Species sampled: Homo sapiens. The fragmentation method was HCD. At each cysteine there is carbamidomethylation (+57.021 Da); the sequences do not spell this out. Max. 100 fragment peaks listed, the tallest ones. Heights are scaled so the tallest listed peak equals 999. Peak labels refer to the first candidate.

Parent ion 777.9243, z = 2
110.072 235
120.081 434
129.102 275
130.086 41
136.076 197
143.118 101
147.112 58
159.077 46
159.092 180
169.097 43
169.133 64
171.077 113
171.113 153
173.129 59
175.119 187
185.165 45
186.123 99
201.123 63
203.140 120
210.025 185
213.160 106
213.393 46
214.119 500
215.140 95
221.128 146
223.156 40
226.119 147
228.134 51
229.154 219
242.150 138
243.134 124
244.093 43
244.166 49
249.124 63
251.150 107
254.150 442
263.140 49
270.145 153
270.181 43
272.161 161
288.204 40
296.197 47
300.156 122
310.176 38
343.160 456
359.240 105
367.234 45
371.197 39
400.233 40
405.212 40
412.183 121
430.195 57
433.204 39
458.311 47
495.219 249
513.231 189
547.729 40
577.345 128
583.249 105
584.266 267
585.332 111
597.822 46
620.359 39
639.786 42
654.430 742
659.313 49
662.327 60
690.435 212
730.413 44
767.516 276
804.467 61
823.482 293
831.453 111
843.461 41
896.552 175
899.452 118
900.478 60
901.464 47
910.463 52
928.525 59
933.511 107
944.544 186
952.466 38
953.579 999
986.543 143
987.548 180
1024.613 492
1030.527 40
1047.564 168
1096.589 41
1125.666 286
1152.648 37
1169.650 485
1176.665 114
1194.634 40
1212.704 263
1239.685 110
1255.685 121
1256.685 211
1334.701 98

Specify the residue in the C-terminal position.
Arginine, symbol R.

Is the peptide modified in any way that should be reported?
Yes, carbamylation on the N-terminus.

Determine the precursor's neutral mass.
1553.834 Da, calculated as (m/z − 1.00728) × 2.

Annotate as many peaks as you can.
175.119 is y1 +R | 288.204 is y2 +I | 359.240 is y3 +A | 458.311 is y4 +V | 654.430 is y6 +PV | 767.516 is y7 +I | 896.552 is y8 +E | 953.579 is y9 +G | 1024.613 is y10 +A | 1125.666 is y11 +T | 1212.704 is y12 +S | 214.119 is b2 +(+43.01)-GL | 343.160 is b3 +E | 430.195 is b4 +S | 412.183 is b4-H2O | 513.231 is b5-H2O | 584.266 is b6-H2O | 186.123 is a2 | 270.181 is int VVA | 296.197 is int PVV | 300.156 is int GEI | 367.234 is int PVVA

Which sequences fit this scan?
(+43.01)-GLESTAGEIPVVAIR
Conf.: firm
Next best: n/a

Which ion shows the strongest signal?
The m/z 953.579 peak is y9, meaning the last 9 residues (GEIPVVAIR), charge 1+.

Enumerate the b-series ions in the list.
b2, b3 and b4.

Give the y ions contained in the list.
y1, y2, y3, y4, y6, y7, y8, y9, y10, y11 and y12.